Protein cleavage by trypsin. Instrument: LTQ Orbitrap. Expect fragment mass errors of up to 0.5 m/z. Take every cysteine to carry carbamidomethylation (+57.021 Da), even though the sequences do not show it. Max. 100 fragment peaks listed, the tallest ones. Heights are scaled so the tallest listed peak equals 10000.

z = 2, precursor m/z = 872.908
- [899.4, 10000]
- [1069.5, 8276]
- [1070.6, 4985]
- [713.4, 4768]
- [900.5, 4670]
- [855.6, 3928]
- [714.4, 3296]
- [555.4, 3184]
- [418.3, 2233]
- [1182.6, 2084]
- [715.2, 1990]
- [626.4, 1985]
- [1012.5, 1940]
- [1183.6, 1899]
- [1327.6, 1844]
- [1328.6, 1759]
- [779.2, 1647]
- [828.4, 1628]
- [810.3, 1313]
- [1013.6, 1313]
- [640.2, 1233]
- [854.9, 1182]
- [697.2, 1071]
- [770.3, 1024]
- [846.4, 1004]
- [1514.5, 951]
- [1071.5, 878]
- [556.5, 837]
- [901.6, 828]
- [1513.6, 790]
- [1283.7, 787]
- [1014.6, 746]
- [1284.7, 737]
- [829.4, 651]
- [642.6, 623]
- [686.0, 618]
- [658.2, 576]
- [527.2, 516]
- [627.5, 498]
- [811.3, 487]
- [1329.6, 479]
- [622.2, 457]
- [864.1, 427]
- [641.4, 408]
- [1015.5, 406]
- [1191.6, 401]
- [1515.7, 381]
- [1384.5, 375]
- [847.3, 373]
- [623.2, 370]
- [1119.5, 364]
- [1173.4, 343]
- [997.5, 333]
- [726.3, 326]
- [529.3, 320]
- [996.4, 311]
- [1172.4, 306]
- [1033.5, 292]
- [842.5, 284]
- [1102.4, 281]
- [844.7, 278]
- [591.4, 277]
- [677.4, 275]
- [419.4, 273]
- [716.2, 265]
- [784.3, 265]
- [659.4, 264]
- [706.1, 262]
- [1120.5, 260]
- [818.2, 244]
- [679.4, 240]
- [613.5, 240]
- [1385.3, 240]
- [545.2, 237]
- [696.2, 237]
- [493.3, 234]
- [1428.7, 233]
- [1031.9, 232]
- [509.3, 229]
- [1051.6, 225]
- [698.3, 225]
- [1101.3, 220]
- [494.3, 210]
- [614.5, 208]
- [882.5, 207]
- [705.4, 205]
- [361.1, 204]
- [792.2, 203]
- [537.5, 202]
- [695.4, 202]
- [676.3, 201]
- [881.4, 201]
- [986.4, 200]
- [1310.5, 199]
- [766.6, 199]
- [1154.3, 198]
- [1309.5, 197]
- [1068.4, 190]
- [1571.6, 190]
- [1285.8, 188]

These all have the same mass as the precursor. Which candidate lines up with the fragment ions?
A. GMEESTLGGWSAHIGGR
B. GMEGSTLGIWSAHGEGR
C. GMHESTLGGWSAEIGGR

Selected: B, GMEGSTLGIWSAHGEGR.

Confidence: very strong, 99%
Peaks accounted for:
- y3, 361.1
- y4, 418.3
- y5, 555.4
- y6, 626.4
- y7, 713.4
- y8, 899.4
- y9, 1012.5
- y10, 1069.5
- y11, 1182.6
- y12, 1283.7
- y15 2+, 779.2
- b7, 676.3
- b9, 846.4
- b11, 1119.5
- b13, 1327.6
- b15, 1513.6
- y7-H2O, 695.4
- y8-H2O, 881.4
- y10-H2O, 1051.6
- b6-H2O, 545.2
- b7-H2O, 658.2
- b9-H2O, 828.4
- y4 M+1, 419.4
- y5 M+1, 556.5
- y6 M+1, 627.5
- b9-H2O M+1, 829.4
- b9 M+1, 847.3
- y8 M+1, 900.5
- y9 M+1, 1013.6
- y10 M+1, 1070.6
- b11 M+1, 1120.5
- y11 M+1, 1183.6
- y12 M+1, 1284.7
- b13 M+1, 1328.6